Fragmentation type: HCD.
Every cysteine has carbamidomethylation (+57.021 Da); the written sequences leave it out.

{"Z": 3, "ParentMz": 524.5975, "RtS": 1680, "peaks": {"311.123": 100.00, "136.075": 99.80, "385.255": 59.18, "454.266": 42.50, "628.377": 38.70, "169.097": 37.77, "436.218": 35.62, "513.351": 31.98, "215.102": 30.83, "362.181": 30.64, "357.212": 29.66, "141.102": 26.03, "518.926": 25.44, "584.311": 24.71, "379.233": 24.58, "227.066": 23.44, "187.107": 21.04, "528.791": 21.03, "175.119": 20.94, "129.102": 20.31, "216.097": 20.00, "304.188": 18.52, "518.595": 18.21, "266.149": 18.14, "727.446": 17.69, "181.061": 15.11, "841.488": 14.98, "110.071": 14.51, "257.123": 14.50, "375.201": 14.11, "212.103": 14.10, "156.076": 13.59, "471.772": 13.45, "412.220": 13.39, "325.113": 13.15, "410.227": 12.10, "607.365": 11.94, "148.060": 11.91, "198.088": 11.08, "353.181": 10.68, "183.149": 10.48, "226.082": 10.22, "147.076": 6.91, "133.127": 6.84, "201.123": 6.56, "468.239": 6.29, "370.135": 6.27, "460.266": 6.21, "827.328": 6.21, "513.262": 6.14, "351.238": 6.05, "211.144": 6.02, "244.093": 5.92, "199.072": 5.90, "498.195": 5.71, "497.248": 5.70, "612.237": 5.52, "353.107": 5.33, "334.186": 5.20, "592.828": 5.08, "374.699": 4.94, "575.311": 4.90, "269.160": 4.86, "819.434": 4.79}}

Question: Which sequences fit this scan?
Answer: QDGSQNTNVDKPLR
Certainty: firm, 99%

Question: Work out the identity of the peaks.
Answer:
ion	m/z
y1	175.119
a2	216.097
b2-H2O	226.082
b2-NH3	227.066
b2	244.093
b4-H2O	370.135
y3	385.255
DKPL internal	454.266
y8++	471.772
b5-H2O	498.195
y4	513.351
parent-H2O+++	518.595
parent-NH3+++	518.926
y9++	528.791
y10-NH3++	584.311
y10++	592.828
b6-H2O	612.237
y5	628.377
y6	727.446
b8-H2O	827.328
y7	841.488

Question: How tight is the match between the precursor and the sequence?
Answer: Compared with the calculated m/z (524.5973), the error amounts to +0.5 ppm.

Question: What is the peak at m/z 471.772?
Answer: m/z 471.772 represents y8++, namely the last 8 residues (TNVDKPLR), charge 2+.

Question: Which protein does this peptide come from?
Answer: Far upstream element-binding protein 2 (KHSRP, Q92945), residues 271 to 284.

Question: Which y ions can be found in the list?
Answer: y1, y3, y4, y5, y6, y7, y8, y9 and y10.